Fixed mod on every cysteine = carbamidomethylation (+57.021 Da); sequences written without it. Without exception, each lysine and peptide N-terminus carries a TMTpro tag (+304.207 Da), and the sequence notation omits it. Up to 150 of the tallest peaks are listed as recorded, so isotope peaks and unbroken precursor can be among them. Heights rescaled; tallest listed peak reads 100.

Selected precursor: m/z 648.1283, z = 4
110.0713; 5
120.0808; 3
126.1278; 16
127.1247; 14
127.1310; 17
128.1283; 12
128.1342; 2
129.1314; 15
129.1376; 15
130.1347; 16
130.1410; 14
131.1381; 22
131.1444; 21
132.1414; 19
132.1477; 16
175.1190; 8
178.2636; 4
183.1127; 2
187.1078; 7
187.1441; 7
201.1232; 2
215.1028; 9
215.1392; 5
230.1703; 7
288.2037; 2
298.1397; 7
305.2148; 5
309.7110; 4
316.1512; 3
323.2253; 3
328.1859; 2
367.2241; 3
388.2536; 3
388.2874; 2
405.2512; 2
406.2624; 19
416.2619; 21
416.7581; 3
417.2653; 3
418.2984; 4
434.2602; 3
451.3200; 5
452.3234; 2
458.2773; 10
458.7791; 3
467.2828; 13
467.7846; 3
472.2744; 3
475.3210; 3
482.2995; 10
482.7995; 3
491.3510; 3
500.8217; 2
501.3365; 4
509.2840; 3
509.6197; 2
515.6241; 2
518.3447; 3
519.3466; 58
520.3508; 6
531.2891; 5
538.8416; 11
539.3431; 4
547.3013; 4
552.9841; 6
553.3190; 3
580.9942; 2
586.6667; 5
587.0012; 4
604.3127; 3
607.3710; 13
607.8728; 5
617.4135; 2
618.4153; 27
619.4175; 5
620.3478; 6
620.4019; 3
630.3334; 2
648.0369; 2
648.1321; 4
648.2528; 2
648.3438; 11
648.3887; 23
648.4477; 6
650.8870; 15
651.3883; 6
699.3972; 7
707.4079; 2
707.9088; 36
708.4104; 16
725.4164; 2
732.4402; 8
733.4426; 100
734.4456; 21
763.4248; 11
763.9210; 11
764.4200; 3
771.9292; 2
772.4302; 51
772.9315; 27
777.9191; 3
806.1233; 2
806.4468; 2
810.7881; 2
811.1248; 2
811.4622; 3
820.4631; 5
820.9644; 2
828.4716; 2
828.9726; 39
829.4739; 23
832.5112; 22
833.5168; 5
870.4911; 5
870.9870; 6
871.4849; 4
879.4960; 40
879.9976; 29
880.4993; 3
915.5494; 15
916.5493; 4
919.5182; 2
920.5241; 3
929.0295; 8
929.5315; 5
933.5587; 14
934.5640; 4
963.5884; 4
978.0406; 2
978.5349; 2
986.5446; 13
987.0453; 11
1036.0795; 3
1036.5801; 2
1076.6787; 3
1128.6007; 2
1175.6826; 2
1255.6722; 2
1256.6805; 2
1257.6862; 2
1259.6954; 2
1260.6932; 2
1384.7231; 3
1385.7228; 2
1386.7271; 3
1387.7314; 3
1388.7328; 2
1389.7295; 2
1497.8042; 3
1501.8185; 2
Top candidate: TLVDVTLENSHIKDQIR
Certainty: confident, 99%
Precursor error: +2.2 ppm; Intensity explained: 83%; Bond coverage: 16 of 16; Observed mass: 2588.484 Da
Explained peaks:
733.4426: b4+
519.3466: b2+
772.4302: y10++
879.4960: y12++
828.9726: y11++
707.9088: y9++
879.9976: y12++ isotope
772.9315: y10++ isotope
618.4153: b3+
829.4739: y11++ isotope
131.1381: tag reporter
832.5112: b5+
734.4456: b4+ isotope
131.1444: tag reporter
416.2619: y3+
406.2624: b1+
132.1414: tag reporter
127.1310: tag reporter
130.1347: tag reporter
708.4104: y9++ isotope
126.1278: tag reporter
132.1477: tag reporter
915.5494: b6-H2O+
650.8870: y8++
129.1314: tag reporter
129.1376: tag reporter
933.5587: b6+
127.1247: tag reporter
130.1410: tag reporter
986.5446: y14++
607.3710: y7++
128.1283: tag reporter
538.8416: y6++
987.0453: y14++ isotope
763.4248: y10-H2O++
763.9210: y10-H2O++ isotope
482.2995: y5++
215.1028: int. VD
175.1190: y1+
929.0295: y13++
298.1397: int. DVT-H2O
187.1441: int. TL-CO
187.1078: int. VD-CO
699.3972: y9-NH3++
520.3508: b2+ isotope
552.9841: y11+++
870.9870: y12-NH3++
651.3883: y8++ isotope
305.2148: cleaved tag
215.1392: int. TL
833.5168: b5+ isotope
586.6667: y12+++
607.8728: y7++ isotope
531.2891: y4+
820.4631: y11-NH3++
929.5315: y13++ isotope
870.4911: y12-H2O++
110.0713: Imm-H
619.4175: b3+ isotope
963.5884: y5+
587.0012: y12+++ isotope
501.3365: b2-H2O+
871.4849: y12-NH3++ isotope
539.3431: y6++ isotope
934.5640: b6+ isotope
648.1321: precursor++++
916.5493: b6-H2O+ isotope
553.3190: y11+++ isotope
764.4200: y10-H2O++ 2nd isotope
472.2744: y9+++
491.3510: a2+
316.1512: int. DVT
434.2602: y8+++
880.4993: y12++ 2nd isotope
417.2653: y3+ isotope
482.7995: y5++ isotope
1076.6787: y6+
1036.0795: y15++
920.5241: y13-NH3++
328.1859: int. LVD
405.2512: y7+++
288.2037: y2+
201.1232: int. VT
183.1127: int. VT-H2O
128.1342: tag reporter
1175.6826: b8+
820.9644: y11-NH3++ isotope
1036.5801: y15++ isotope
725.4164: b14+++

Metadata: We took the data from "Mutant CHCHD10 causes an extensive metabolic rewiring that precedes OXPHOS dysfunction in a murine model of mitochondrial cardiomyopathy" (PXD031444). This one is from Mus musculus. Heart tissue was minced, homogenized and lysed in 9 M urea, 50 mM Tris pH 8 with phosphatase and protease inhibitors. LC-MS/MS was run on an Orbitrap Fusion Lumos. Experimental condition: material: heart. Proteolysis was carried out with trypsin. The fragmentation method was HCD, and the measurements were made on Orbitrap Fusion Lumos.